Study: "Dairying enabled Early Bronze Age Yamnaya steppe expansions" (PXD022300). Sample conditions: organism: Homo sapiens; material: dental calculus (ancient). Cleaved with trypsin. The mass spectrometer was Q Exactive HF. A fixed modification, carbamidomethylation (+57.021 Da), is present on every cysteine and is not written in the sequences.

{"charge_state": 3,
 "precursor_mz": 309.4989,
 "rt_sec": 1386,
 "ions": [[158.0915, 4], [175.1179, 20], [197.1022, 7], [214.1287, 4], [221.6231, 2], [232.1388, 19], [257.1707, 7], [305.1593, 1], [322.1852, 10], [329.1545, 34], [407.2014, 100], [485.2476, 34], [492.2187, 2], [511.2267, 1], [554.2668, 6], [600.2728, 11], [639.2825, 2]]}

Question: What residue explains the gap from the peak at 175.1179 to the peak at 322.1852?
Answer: The two peaks differ by 147.0673; this matches phenylalanine (F), residue mass 147.0684.

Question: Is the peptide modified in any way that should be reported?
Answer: Yes - deamidation on N4.

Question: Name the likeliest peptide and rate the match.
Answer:
  IGRN[Deamidated]YFR, 99%

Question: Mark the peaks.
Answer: 158.0915 is y1-NH3; 175.1179 is y1; 214.1287 is internal GR; 221.6231 is b4++; 305.1593 is y2-NH3; 322.1852 is y2; 329.1545 is internal GRN[Deamidated]; 407.2014 is y6++; 485.2476 is y3; 492.2187 is internal GRN[Deamidated]Y; 600.2728 is y4

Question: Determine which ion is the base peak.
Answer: m/z 407.2014 is y6++: the last 6 residues (GRNYFR), charge 2+.

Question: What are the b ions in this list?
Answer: b4.